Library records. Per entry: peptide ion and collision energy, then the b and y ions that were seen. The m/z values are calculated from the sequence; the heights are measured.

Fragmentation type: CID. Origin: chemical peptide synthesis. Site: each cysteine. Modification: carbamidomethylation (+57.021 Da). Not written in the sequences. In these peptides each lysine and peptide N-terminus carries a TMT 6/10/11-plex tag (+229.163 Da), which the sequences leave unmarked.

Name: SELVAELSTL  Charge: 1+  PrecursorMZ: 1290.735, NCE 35
446.245(12) = b2
559.329(20) = b3
658.397(38) = b4
729.434(30) = b5
858.477(88) = b6
971.561(100) = b7
1058.593(61) = b8
1159.641(21) = b9

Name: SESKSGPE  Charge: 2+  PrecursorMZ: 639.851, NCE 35
245.113(7) = y2
302.135(2) = y3
317.202(11) = b1
373.716(3) = y5 2+
389.167(3) = y4
417.232(4) = y6 2+
446.245(88) = b2
481.753(10) = y7 2+
489.287(59) = b5 2+
517.798(100) = b6 2+
533.277(21) = b3
566.324(81) = b7 2+
746.425(15) = y5
833.457(65) = y6
890.535(6) = b4
962.499(19) = y7
977.567(3) = b5
1034.588(9) = b6
1131.641(4) = b7

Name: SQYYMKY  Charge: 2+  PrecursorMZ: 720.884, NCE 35
317.202(11) = b1
417.225(4) = y4 2+
445.261(18) = b2
539.339(20) = y2
608.324(23) = b3
630.347(100) = b6 2+
670.380(19) = y3
771.387(17) = b4
833.443(25) = y4
902.428(15) = b5
996.506(24) = y5
1124.565(13) = y6

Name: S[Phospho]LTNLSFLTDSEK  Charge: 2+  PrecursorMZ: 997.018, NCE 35
376.276(100) = y1
397.169(6) = b1
505.318(7) = y2
510.253(1) = b2
592.350(63) = y3
611.300(3) = b3
634.850(2) = y9 2+
691.872(3) = y10 2+
707.377(15) = y4
725.343(10) = b4
742.396(3) = y11 2+
798.938(4) = y12 2+
808.425(39) = y5
838.427(17) = b5
921.509(25) = y6
925.459(14) = b6
1068.578(20) = y7
1072.528(2) = b7
1155.609(28) = y8
1185.612(5) = b8
1268.694(19) = y9
1286.660(5) = b9
1382.736(8) = y10
1401.686(15) = b10
1483.784(6) = y11
1488.719(3) = b11
1596.868(9) = y12
1617.761(5) = b12

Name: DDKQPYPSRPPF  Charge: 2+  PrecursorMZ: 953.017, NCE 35
345.197(6) = b1
360.192(10) = y3
460.224(16) = b2
516.293(2) = y4
544.780(2) = y9 2+
603.325(7) = y5
651.858(1) = b7 2+
695.374(3) = b8 2+
700.378(21) = y6
723.409(100) = y10 2+
773.425(44) = b9 2+
780.922(70) = y11 2+
817.482(10) = b3
821.951(4) = b10 2+
863.441(3) = y7
870.478(5) = b11 2+
945.541(5) = b4
960.494(23) = y8
1042.593(3) = b5
1088.552(5) = y9
1205.657(19) = b6
1389.741(3) = b8
1445.810(17) = y10
1545.843(5) = b9
1560.837(7) = y11

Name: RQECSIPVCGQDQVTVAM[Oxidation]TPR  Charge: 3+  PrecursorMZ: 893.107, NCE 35
373.219(4) = y3
445.721(11) = b5 2+
502.263(18) = b6 2+
520.255(4) = y4
550.790(11) = b7 2+
591.292(18) = y5
600.324(13) = b8 2+
643.372(2) = b3
680.339(13) = b9 2+
690.360(9) = y6
708.850(7) = b10 2+
739.840(2) = y13 2+
772.879(16) = b11 2+
791.408(33) = y7
830.393(100) = b12 2+
837.901(33) = y15 2+
943.956(29) = b14 2+
994.480(16) = b15 2+
1003.519(53) = b6
1018.535(24) = y9
1044.014(11) = b16 2+
1079.533(11) = b17 2+
1133.562(9) = y10
1153.050(4) = b18 2+
1199.640(11) = b8
1203.574(7) = b19 2+
1318.642(7) = y12
1359.671(2) = b9
1478.673(4) = y13
1674.794(7) = y15